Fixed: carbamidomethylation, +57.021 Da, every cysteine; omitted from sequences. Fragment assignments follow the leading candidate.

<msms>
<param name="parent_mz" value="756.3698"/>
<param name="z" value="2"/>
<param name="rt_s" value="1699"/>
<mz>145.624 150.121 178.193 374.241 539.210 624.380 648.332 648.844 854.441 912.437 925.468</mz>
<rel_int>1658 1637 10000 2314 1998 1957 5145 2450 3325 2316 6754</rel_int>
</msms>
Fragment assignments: 374.241 [y_3], 624.380 [y_5], 854.441 [y_7], 925.468 [y_8], 648.332 [y_12^2+]
Possible sequences:
#1 ESPSSVADDHLVQK | 90%
PTMs: none | Elemental formula: C63H102N18O25 | Error: -0.9 ppm | Explained intensity: 49% | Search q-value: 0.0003 | Species: Homo sapiens | Neutral mass: 1510.725 Da | Order taken from the database: E1-S2, P3-V6, H10-L11, V12-K14

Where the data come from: The sample under study is from Homo sapiens. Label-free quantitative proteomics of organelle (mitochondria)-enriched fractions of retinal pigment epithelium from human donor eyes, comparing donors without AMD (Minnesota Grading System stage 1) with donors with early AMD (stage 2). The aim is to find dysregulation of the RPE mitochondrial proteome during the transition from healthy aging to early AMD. Experimental condition: material: retinal pigment epithelium, organelle-enriched fraction; clinical group: no AMD (Minnesota Grading System stage 1). Proteins were proteolysed with trypsin. Instrument | Orbitrap Fusion Lumos.